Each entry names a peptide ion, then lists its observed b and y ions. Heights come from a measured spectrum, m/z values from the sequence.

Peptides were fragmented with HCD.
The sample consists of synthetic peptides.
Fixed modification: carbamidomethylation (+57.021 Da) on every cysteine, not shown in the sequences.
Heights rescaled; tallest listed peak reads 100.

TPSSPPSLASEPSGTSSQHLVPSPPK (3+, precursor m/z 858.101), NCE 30
147.113 2 y1
171.113 19 y3^2
199.108 23 b2
244.166 23 y2
286.140 13 b3
341.218 100 y3
373.172 33 b4
428.250 8 y4
437.761 8 y8^2
470.225 3 b5
525.303 81 y5
545.306 2 y10^2
567.277 7 b6
624.372 23 y6
639.346 2 y12^2
654.309 7 b7
667.857 2 y13^2
737.456 10 y7
759.899 56 y15^2
767.393 10 b8
824.420 19 y16^2
838.430 41 b9
867.936 8 y17^2
874.515 15 y8
903.455 12 y18^2
918.424 7 b19^2
925.463 3 b10
974.966 7 b20^2
1002.573 2 y9
1003.513 9 y20^2
1024.500 16 b21^2
1052.039 27 y21^2
1054.505 12 b11
1089.605 3 y10
1100.566 87 y22^2
1144.082 2 y23^2
1176.637 7 y11
1187.598 6 y24^2
1334.706 2 y13
1421.738 3 y14
1518.791 23 y15

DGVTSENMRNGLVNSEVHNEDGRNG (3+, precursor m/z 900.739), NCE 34
173.056 14 b2
190.082 5 y2
272.124 41 b3
346.183 4 y3
373.172 26 b4
381.162 3 y7^2
403.205 100 y4
449.692 68 y8^2
460.204 4 b5
499.226 13 y9^2
518.232 29 y5
581.251 13 b11^2
607.263 11 y11^2
647.274 30 y6
664.285 11 y12^2
761.317 89 y7
787.865 7 b15^2
898.376 70 y8
990.431 5 b9
997.445 23 y9
999.464 9 y18^2
1056.485 7 y19^2
1126.487 5 y10
1161.495 7 b11
1164.523 9 y21^2
1213.519 11 y11
1215.047 11 y22^2
1274.579 12 b12
1327.562 9 y12
1373.648 7 b13

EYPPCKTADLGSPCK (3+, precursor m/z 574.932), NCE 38
147.113 56 y1
293.113 8 b2
307.143 34 y2
404.196 100 y3
491.228 21 y4
548.250 41 y5
618.789 10 y11^2
661.334 30 y6
667.316 10 y12^2
715.842 15 y13^2
776.361 10 y7
948.445 27 y9
1076.541 8 y10

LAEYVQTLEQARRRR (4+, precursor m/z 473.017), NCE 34
175.119 61 y1
185.128 48 b2
244.164 1 y3^2
281.511 1 y6^3
314.171 8 b3
331.220 3 y2
357.733 2 y5^2
362.220 1 y8^3
395.902 5 y9^3
421.763 15 y6^2
438.588 19 y10^3
471.611 33 y11^3
486.284 7 y7^2
525.966 65 y12^3
542.826 16 y8^2
568.980 84 y13^3
592.659 100 y14^3
593.350 74 y9^2
657.379 77 y10^2
706.913 45 y11^2
779.920 14 b13^2
788.445 24 y12^2
852.966 2 y13^2

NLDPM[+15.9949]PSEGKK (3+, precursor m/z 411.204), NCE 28
147.113 7 y1
228.134 13 b2
323.182 18 y6^2
332.229 7 y3
343.161 6 b3
396.700 5 y7^2
440.214 8 b4
445.226 100 y8^2
461.272 7 y4
502.740 18 y9^2
548.304 6 y5
559.282 2 y10^2
645.357 55 y6
792.392 4 y7
889.445 2 y8